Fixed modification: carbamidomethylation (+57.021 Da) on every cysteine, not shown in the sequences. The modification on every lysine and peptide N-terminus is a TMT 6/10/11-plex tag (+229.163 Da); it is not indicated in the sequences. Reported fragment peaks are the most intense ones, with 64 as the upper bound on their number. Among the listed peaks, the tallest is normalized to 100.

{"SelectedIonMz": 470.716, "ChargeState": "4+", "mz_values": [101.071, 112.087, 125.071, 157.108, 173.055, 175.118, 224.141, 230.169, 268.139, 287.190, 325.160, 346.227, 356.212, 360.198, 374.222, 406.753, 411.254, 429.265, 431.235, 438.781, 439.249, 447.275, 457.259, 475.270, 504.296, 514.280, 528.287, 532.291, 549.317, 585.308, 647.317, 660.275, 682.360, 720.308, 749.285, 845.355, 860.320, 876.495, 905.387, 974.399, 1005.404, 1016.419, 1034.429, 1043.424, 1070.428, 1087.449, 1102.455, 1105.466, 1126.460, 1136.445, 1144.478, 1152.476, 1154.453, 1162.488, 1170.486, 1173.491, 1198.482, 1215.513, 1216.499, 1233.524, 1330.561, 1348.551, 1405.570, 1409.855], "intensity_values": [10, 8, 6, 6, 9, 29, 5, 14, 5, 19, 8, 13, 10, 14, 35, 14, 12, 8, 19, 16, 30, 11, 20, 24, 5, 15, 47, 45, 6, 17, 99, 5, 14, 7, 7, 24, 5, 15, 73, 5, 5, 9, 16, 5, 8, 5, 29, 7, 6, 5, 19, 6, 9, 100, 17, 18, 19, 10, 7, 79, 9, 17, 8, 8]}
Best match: GSTGDAGAEGQPGPAGQR and a calcium ion in place of two protons (+37.947 Da), position not fixed by the fragments (prob. 0.90)
Observed mass: 1878.835 Da
Fragment annotation: 101.071 [immonium Q], 112.087 [immonium R-NH3], 157.108 [y1-H2O], 173.055 [int(GD)], 175.118 [y1], 230.169 [cleaved tag], 287.190 [b1], 346.227 [a2], 356.212 [b2-H2O], 360.198 [y3], 374.222 [b2], 431.235 [y4], 447.275 [a3], 457.259 [b3-H2O], 475.270 [b3], 504.296 [a4], 514.280 [b4-H2O], 528.287 [y5], 532.291 [b4], 585.308 [y6], 647.317 [b5], 682.360 [y7], 1016.419 [y10-H2O], 1034.429 [y10], 1070.428 [b10], 1087.449 [y11-H2O], 1105.466 [y11], 1144.478 [y12-H2O], 1162.488 [y12], 1170.486 [a11], 1198.482 [b11], 1215.513 [y13-H2O], 1216.499 [y13-NH3], 1233.524 [y13], 1348.551 [y14], 1405.570 [y15]

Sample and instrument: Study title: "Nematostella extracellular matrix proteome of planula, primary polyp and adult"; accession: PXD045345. Species sampled: Nematostella vectensis. Experimental condition: material: decellularized mesoglea (extracellular matrix). Cleavage enzyme: trypsin. Measurements were performed with Q Exactive as the instrument.